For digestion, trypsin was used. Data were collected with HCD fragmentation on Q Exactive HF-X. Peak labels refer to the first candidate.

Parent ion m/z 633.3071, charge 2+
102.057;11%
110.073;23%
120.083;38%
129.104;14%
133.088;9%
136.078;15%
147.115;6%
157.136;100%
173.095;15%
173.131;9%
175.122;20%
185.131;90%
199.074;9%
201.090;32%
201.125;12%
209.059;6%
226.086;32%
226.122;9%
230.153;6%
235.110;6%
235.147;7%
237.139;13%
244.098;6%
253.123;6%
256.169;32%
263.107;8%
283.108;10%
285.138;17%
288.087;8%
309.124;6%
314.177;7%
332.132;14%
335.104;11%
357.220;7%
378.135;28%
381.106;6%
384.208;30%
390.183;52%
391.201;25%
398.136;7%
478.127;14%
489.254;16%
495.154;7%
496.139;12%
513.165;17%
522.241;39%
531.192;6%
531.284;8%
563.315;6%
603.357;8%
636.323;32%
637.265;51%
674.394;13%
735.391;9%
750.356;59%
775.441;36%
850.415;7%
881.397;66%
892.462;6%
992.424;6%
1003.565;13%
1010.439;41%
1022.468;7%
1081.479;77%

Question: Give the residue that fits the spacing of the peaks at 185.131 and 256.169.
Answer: Delta = 71.038; match: alanine (A) (residue mass 71.037).

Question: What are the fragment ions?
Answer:
- 175.122: y1
- 391.201: y3
- 522.241: y4
- 637.265: y5
- 750.356: y6
- 881.397: y7
- 1010.439: y8
- 1081.479: y9
- 185.131: b2
- 256.169: b3
- 992.424: y8-18
- 157.136: a2
- 173.095: int AE-28
- 201.090: int AE
- 314.177: int LAE
- 332.132: int AEM
- 102.057: imm(E)

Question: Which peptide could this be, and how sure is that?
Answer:
* ALAEMLDMSER 99%
Likely interfering peptide: FDDITASLVER [z=2] - b2 263.107, b3 378.135, y5 603.357, y6 674.394, y7 775.441